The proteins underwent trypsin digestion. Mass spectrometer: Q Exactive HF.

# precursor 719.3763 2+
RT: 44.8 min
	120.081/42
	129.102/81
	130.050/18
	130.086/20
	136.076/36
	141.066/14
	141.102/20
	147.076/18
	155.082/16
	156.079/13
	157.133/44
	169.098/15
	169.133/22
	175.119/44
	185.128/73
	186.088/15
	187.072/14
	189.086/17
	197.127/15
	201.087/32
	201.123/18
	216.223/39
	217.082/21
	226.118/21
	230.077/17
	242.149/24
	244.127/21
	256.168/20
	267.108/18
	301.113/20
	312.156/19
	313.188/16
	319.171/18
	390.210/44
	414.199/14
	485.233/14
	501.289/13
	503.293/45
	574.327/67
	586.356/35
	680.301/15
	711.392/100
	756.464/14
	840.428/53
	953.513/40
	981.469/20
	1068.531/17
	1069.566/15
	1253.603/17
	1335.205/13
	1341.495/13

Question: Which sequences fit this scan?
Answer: IAANDLEHAIAGSR (0.99)

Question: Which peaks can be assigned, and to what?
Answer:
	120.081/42 [?]
	129.102/81 [?]
	130.050/18 [?]
	130.086/20 [?]
	136.076/36 [?]
	141.066/14 [?]
	141.102/20 [?]
	147.076/18 [?]
	155.082/16 [?]
	156.079/13 [?]
	157.133/44 [a_2]
	169.098/15 [?]
	169.133/22 [?]
	175.119/44 [y_1]
	185.128/73 [b_2]
	186.088/15 [AN internal]
	187.072/14 [?]
	189.086/17 [?]
	197.127/15 [?]
	201.087/32 [?]
	201.123/18 [?]
	216.223/39 [?]
	217.082/21 [?]
	226.118/21 [?]
	230.077/17 [ND internal]
	242.149/24 [IAG internal]
	244.127/21 [?]
	256.168/20 [b_3]
	267.108/18 [EH internal]
	301.113/20 [AND internal]
	312.156/19 [?]
	313.188/16 [AIAG internal]
	319.171/18 [y_3]
	390.210/44 [y_4]
	414.199/14 [ANDL internal]
	485.233/14 [b_5]
	501.289/13 [?]
	503.293/45 [y_5]
	574.327/67 [y_6]
	586.356/35 [?]
	680.301/15 [?]
	711.392/100 [y_7]
	756.464/14 [?]
	840.428/53 [y_8]
	953.513/40 [y_9]
	981.469/20 [?]
	1068.531/17 [y_10]
	1069.566/15 [?]
	1253.603/17 [y_12]
	1335.205/13 [?]
	1341.495/13 [?]

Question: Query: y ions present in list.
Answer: y1, y3, y4, y5, y6, y7, y8, y9, y10 and y12.

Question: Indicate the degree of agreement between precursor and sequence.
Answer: The error is +0.6 ppm relative to the theoretical m/z of 719.3759.